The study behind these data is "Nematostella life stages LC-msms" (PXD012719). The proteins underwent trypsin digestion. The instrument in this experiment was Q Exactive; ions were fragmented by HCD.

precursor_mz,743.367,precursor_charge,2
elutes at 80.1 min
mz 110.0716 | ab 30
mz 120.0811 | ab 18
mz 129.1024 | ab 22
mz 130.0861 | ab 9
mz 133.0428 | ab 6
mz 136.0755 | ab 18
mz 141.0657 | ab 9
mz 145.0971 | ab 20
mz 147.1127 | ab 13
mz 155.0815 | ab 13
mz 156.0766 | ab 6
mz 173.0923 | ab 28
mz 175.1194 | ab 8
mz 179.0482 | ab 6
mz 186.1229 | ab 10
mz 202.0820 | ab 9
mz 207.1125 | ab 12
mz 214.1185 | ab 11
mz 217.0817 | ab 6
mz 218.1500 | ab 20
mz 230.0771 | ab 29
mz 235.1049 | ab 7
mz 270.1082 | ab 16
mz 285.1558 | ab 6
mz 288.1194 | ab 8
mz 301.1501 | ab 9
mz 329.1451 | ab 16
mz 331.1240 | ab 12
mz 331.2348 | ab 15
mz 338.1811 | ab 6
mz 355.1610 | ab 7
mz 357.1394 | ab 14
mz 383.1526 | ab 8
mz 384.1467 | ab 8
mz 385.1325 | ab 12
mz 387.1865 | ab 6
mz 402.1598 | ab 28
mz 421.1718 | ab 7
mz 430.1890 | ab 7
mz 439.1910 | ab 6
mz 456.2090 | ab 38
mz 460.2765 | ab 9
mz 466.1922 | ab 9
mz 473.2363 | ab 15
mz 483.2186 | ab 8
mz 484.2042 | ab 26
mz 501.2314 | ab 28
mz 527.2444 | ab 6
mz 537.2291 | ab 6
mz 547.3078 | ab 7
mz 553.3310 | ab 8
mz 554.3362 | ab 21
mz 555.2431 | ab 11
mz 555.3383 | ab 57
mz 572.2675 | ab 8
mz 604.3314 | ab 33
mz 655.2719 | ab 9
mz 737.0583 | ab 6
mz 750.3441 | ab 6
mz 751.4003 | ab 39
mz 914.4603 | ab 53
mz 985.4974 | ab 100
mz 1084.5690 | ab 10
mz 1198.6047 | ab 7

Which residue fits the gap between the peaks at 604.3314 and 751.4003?
Taking the difference yields 147.0689, in agreement with phenylalanine (F), residue mass 147.0684.

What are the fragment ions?
m/z 985.50: y(9)+
m/z 914.46: y(8)+
m/z 751.40: y(7)+
m/z 604.33: y(6)+
m/z 230.08: internal-DN
m/z 402.16: b(4)+
m/z 173.09: b(2)+
m/z 501.23: b(5)+
m/z 484.20: b(5)-NH3+
m/z 129.10: y(1)-H2O+
m/z 218.15: y(2)+
m/z 145.10: a(2)+
m/z 136.08: Imm-Y
m/z 120.08: Imm-F
m/z 270.11: b(3)-H2O+
m/z 329.15: internal-DNV
m/z 331.23: y(3)+
m/z 473.24: a(5)+
m/z 155.08: b(2)-H2O+
m/z 147.11: y(1)+
m/z 385.13: b(4)-NH3+
m/z 331.12: internal-TDN
m/z 555.24: b(6)-NH3+
m/z 214.12: internal-NV
m/z 186.12: internal-NV-CO
m/z 1084.57: y(10)+
m/z 460.28: y(4)+
m/z 130.09: y(1)-NH3+
m/z 202.08: internal-DN-CO
m/z 288.12: b(3)+
m/z 483.22: b(5)-H2O+
m/z 384.15: b(4)-H2O+
m/z 572.27: b(6)+
m/z 547.31: y(5)+
m/z 1198.60: y(11)+
m/z 421.17: internal-FGSE
m/z 285.16: internal-NVA
m/z 217.08: internal-TD
m/z 387.19: internal-GSEI

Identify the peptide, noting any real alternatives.
ATDNVAYFGSEIAK [firm, 99%]

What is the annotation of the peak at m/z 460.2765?
The peak at m/z 460.2765 belongs to y(4)+, i.e. the last 4 residues (EIAK), charge 1+.

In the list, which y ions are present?
y1, y2, y3, y4, y5, y6, y7, y8, y9, y10 and y11.